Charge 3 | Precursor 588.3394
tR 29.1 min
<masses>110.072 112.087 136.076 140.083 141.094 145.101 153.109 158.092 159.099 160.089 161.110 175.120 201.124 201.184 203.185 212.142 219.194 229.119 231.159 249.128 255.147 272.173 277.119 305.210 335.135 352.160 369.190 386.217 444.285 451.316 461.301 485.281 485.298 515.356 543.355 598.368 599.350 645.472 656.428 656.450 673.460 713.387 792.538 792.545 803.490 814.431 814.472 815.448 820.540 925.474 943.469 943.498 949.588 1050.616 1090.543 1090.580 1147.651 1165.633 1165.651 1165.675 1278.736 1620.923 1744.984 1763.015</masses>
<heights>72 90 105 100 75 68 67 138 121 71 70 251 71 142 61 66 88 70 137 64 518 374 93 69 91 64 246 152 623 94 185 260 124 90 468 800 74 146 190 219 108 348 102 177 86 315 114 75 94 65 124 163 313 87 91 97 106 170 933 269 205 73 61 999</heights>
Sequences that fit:
- [iTRAQ8plex]-RVLFETDLVNPR (confidence 99%)
Calculated mass: 1762.0044 Da
Error: -4.6 ppm
Bond coverage: 10 of 11
Protein: Nidogen 1 (NID1, A0ABI7YTU5)
Species: Felis catus
Neutral mass: 1761.996 Da
Marked peaks: y1 = 175.120 | y2 = 272.173 | y3 = 386.217 | y4 = 485.281 | y5 = 598.368 | y6 = 713.387 | y7 = 814.431 | y8 = 943.498 | y9 = 1090.543 | b1(2+) = 231.159 | b3 = 673.460 | b4 = 820.540 | b5 = 949.588 | b6 = 1050.616 | b7 = 1165.651 | b8 = 1278.736 | y1-NH3 = 158.092 | y2-NH3 = 255.147 | y3-NH3 = 369.190 | y8-H2O = 925.474 | b2-NH3 = 543.355 | b3-NH3 = 656.450 | b7-H2O = 1147.651 | a3 = 645.472 | a4 = 792.538 | p = 1763.015 | int DL-CO = 201.124 | int DL = 229.119 | int FE = 277.119 | Imm-R-NH3 = 112.087 | whole tag = 305.210

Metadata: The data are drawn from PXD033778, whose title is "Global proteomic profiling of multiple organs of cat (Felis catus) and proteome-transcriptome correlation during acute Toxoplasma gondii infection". This sample is of Felis catus origin. The sample: time: 7 days post-infection. Digestion was done with trypsin. Instrument for these spectra: TripleTOF 5600.